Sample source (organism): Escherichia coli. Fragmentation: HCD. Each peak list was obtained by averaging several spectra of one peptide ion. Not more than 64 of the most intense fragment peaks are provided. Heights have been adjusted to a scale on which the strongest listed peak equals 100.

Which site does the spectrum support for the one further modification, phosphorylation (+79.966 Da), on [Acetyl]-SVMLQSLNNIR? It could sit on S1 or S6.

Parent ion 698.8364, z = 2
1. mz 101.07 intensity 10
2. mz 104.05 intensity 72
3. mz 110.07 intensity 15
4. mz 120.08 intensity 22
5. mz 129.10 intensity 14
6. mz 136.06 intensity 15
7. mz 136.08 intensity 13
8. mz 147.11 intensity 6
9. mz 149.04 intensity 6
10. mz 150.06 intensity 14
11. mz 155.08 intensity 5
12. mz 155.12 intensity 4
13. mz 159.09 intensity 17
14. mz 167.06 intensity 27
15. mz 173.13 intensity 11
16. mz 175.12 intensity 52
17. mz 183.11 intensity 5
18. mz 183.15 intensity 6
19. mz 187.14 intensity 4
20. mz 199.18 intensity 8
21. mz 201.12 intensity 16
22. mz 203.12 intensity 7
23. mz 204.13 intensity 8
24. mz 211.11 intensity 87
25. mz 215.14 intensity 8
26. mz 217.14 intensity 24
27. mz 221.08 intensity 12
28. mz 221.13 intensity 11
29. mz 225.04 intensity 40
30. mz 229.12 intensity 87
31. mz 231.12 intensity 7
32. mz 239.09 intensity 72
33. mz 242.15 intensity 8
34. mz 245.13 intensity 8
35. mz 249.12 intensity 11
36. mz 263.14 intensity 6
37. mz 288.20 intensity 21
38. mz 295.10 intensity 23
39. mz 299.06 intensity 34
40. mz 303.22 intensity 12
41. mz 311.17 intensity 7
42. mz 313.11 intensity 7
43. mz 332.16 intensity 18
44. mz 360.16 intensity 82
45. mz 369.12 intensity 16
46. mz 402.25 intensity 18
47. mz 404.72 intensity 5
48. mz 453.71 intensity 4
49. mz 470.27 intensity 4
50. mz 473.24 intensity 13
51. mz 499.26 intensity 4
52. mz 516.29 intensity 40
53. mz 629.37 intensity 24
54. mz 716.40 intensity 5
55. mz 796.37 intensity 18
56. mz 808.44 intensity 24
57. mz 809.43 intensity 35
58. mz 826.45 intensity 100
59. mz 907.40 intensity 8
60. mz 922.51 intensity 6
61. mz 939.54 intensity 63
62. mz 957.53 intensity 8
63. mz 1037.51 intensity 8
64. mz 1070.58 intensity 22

The site is S6: [Acetyl]-SVMLQS[Phospho]LNNIR. On the basis of b2+ at 229.12, b3+ at 360.16 and y6+ at 796.37, the site that fits is S6, not S1.

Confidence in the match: confident, 99%
Peak labels:
Imm-Q: 101.07
Imm-M: 104.05
y1+: 175.12
a2+: 201.12
int VM-CO: 203.12
b2-H2O+: 211.11
int ML-CO: 217.14
b2+: 229.12
int VM: 231.12
int LQ: 242.15
int ML: 245.13
y2+: 288.20
a3+: 332.16
b3+: 360.16
y3+: 402.25
y7-H2O++: 453.71
y8-H3PO4++: 470.27
b4+: 473.24
y4-NH3+: 499.26
y4+: 516.29
y5+: 629.37
y6+: 796.37
y7-H3PO4+: 826.45
y7-NH3+: 907.40
y8-H3PO4+: 939.54
y8+: 1037.51
y9-H3PO4+: 1070.58